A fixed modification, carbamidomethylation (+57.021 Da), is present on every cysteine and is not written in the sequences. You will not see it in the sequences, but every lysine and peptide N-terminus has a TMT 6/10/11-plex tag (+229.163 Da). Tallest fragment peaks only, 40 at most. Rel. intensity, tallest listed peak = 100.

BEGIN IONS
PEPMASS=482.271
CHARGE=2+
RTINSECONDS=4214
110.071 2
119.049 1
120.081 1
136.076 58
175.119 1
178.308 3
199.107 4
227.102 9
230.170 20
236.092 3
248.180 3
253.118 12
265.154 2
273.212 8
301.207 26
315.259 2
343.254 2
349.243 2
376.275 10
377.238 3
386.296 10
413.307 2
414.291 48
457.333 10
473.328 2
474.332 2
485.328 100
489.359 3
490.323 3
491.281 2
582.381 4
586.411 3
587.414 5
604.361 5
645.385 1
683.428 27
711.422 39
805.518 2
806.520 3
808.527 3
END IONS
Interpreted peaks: y2 +YA (253.118), b1 +A (301.207), b2 +L (414.291), b3 +A (485.328), b4 +P (582.381), b5 +E (711.422), a1 (273.212), a2 (386.296), a3 (457.333), a5 (683.428), int(PE-CO) (199.107), int(PE) (227.102), Imm-Y (136.076), cleaved tag (230.170)
Plausible peptides:
- ALAPEYA (probable)
Mods: only the fixed ones; Chemical formula: C42[13C]4H71N8[15N]O13; Share of listed intensity explained: 84%; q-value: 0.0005

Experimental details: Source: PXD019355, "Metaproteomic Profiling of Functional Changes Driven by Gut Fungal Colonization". Organism: Mus musculus. Gnotobiotic mice were colonized with a bacterial consortium, a fungal consortium, both, or kept germ-free to study how gut fungi change the host proteome. Jejunal tissue was analysed with TMT 6-plex labelling, with several samples mixed in each run. Conditions of this sample: material: jejunal tissue. Digested with trypsin. Instrument: Orbitrap Fusion Lumos; fragmentation: HCD.